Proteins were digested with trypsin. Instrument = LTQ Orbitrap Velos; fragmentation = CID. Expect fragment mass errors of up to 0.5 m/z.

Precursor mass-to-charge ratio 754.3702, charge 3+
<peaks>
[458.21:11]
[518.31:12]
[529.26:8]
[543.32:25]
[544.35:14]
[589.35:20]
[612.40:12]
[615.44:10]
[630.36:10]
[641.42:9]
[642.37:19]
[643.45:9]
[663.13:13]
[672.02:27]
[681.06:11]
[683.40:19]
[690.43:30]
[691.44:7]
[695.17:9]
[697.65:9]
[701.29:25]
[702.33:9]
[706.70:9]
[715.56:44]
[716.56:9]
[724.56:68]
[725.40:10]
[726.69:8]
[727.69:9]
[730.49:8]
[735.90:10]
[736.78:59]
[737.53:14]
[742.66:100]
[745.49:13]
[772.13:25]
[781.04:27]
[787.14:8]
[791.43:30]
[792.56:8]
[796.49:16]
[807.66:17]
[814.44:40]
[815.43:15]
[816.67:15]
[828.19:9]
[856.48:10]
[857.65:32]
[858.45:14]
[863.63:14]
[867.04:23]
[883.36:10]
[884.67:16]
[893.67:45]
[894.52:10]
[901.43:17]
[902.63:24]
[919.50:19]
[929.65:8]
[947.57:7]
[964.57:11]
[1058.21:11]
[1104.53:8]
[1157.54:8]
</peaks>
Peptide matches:
1) AATDVATAISNAANAQTTADGAQK (99%)
Calculated mass: 2260.0931 Da | Mass error: -1.9 ppm | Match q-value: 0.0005
Identified fragments:
<peaks>
[458.21:11] [b5]
[518.31:12] [y5]
[529.26:8] [b6]
[543.32:25] [?]
[544.35:14] [?]
[589.35:20] [y6]
[612.40:12] [?]
[615.44:10] [?]
[630.36:10] [b7]
[641.42:9] [?]
[642.37:19] [?]
[643.45:9] [?]
[663.13:13] [?]
[672.02:27] [b15²⁺ or y14-H2O²⁺]
[681.06:11] [y14²⁺]
[683.40:19] [b8-H2O]
[690.43:30] [y7]
[691.44:7] [y7 M+1]
[695.17:9] [?]
[697.65:9] [?]
[701.29:25] [b8]
[702.33:9] [b8 M+1]
[706.70:9] [?]
[715.56:44] [y15-H2O²⁺]
[716.56:9] [?]
[724.56:68] [y15²⁺]
[725.40:10] [?]
[726.69:8] [?]
[727.69:9] [?]
[730.49:8] [?]
[735.90:10] [b16²⁺]
[736.78:59] [?]
[737.53:14] [?]
[742.66:100] [?]
[745.49:13] [?]
[772.13:25] [?]
[781.04:27] [y16²⁺]
[787.14:8] [?]
[791.43:30] [y8]
[792.56:8] [y8 M+1]
[796.49:16] [b9-H2O]
[807.66:17] [?]
[814.44:40] [b9]
[815.43:15] [b9 M+1]
[816.67:15] [?]
[828.19:9] [?]
[856.48:10] [?]
[857.65:32] [?]
[858.45:14] [?]
[863.63:14] [b19-H2O²⁺]
[867.04:23] [y18²⁺]
[883.36:10] [?]
[884.67:16] [?]
[893.67:45] [y19-H2O²⁺]
[894.52:10] [?]
[901.43:17] [b10 or y9-H2O]
[902.63:24] [y19²⁺]
[919.50:19] [y9]
[929.65:8] [?]
[947.57:7] [?]
[964.57:11] [?]
[1058.21:11] [b23²⁺]
[1104.53:8] [y11]
[1157.54:8] [?]
</peaks>